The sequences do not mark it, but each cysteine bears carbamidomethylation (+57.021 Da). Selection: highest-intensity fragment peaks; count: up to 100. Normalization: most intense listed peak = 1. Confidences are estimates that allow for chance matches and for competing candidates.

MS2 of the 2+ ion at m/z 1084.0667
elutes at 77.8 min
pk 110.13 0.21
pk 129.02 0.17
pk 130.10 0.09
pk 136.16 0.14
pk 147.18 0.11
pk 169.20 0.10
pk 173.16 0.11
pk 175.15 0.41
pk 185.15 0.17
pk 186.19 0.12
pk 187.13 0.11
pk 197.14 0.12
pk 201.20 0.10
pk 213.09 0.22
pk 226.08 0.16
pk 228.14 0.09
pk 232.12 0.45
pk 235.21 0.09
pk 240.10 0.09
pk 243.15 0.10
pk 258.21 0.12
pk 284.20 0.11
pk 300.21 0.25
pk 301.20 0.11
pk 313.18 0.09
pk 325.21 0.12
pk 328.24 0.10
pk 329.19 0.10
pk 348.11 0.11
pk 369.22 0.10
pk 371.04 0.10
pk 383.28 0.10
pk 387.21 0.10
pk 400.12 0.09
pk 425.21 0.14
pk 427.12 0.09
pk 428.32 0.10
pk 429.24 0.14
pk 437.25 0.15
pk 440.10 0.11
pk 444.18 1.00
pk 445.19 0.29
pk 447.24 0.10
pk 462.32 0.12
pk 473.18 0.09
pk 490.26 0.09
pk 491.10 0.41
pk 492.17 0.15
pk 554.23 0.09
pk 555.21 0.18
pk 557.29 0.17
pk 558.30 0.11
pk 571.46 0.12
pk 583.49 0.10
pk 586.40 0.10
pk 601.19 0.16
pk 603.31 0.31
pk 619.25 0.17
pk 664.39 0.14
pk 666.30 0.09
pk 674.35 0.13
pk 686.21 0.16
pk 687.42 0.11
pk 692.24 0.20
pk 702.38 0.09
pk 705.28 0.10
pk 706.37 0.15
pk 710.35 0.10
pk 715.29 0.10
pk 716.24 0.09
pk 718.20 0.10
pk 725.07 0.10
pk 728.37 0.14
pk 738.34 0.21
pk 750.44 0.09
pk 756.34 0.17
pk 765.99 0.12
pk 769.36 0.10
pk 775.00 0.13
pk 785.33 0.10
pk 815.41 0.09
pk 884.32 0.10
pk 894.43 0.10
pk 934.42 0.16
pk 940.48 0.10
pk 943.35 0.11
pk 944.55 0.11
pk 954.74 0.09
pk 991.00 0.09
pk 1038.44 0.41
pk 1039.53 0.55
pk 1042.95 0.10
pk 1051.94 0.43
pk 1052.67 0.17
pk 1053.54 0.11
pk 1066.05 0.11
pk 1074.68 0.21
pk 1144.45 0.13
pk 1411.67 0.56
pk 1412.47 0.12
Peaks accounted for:
110.13: Imm-H
175.15: y1
300.21: b3
429.24: b4-H2O
447.24: b4
490.26: a5
601.19: b6-H2O
603.31: y5
619.25: b6
702.38: y6
706.37: y13²⁺
728.37: a7
738.34: b7-H2O
756.34: b7
775.00: y14²⁺
815.41: y7
944.55: y8
991.00: y18²⁺
1411.67: y13
1412.47: y13+i
Ranking:
1) DALM[Oxidation]ATHPGLTVELVPMVTR (confidence 99%)
Modified residues: oxidation on M4 | Calculated monoisotopic mass: 2166.1177 Da | Share of listed intensity explained: 23% | Backbone bonds with an ion: 10 of 19 | Neutral mass: 2166.119 Da | Order not shown by the fragments: D1-A2, A5-T6, P8-V12, P16-T19

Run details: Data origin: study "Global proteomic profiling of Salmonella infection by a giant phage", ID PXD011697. Organism(s): Salmonella phage SPN3US. Sample details: material: cells; medium: M9CA medium with glucose. Proteolysis: trypsin. MS instrument: Orbitrap Fusion Lumos. Fragment m/z values are accurate only to about 0.5.